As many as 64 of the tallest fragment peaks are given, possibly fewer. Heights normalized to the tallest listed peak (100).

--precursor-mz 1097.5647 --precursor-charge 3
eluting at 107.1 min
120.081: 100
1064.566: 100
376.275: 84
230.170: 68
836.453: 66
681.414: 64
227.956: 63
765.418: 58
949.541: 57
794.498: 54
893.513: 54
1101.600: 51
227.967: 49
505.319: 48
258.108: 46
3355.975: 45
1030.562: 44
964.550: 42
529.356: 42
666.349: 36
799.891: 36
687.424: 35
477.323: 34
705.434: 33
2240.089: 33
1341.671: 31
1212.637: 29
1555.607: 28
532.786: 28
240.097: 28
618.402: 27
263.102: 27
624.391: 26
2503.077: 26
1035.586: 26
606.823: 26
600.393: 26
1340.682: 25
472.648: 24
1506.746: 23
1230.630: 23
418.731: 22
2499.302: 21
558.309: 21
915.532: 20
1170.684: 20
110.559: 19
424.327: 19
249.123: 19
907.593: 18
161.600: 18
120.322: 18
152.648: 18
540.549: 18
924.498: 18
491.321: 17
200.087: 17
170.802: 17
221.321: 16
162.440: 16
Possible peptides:
1. [TMT6plex]-VTVASIDDAEEFSLTDQAFDILGFTK[TMT6plex], 90%
Elemental formula: C143[13C]8H234N30[15N]2O49
Calculated mass: 3289.7012 Da
Precursor error: -8.8 ppm
Explained intensity: 36%
Backbone bonds with an ion: 13 of 25
Protein match: Myosin heavy chain, muscle (Mhc, P05661)
Protein's organism: Drosophila melanogaster
Precursor neutral mass: 3289.672 Da
Residues the ladder does not order: V1-V3, I6-D7, E11-F12, S13-I21
Fragment annotation:
120.081: 100 [F immonium]
1064.566: 100 [?]
376.275: 84 [y1+]
230.170: 68 [cleaved tag]
836.453: 66 [?]
681.414: 64 [y4+]
227.956: 63 [?]
765.418: 58 [?]
949.541: 57 [?]
794.498: 54 [y5+]
893.513: 54 [?]
1101.600: 51 [b9+]
227.967: 49 [?]
505.319: 48 [?]
258.108: 46 [?]
3355.975: 45 [?]
1030.562: 44 [b8+]
964.550: 42 [?]
529.356: 42 [b3+]
666.349: 36 [?]
799.891: 36 [?]
687.424: 35 [b5+]
477.323: 34 [y2+]
705.434: 33 [?]
2240.089: 33 [?]
1341.671: 31 [b11-H2O+]
1212.637: 29 [b10-H2O+]
1555.607: 28 [?]
532.786: 28 [?]
240.097: 28 [?]
618.402: 27 [?]
263.102: 27 [?]
624.391: 26 [y3+]
2503.077: 26 [?]
1035.586: 26 [?]
606.823: 26 [?]
600.393: 26 [b4+]
1340.682: 25 [?]
472.648: 24 [?]
1506.746: 23 [b12+]
1230.630: 23 [b10+]
418.731: 22 [?]
2499.302: 21 [?]
558.309: 21 [?]
915.532: 20 [b7+]
1170.684: 20 [?]
110.559: 19 [?]
424.327: 19 [?]
249.123: 19 [?]
907.593: 18 [?]
161.600: 18 [?]
120.322: 18 [?]
152.648: 18 [?]
540.549: 18 [?]
924.498: 18 [?]
491.321: 17 [?]
200.087: 17 [?]
170.802: 17 [?]
221.321: 16 [?]
162.440: 16 [?]

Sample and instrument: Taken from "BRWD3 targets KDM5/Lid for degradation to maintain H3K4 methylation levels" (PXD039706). The sample material stems from Drosophila melanogaster. Sample conditions: material: embryos; time: 18-24 h after egg laying; extract: anti-HA immunoprecipitation; mixed conditions: BRWD3-HA IP and Oregon-R control IP, 3 replicates each. Proteolysis was carried out with trypsin. Data were collected with HCD fragmentation on Orbitrap Fusion.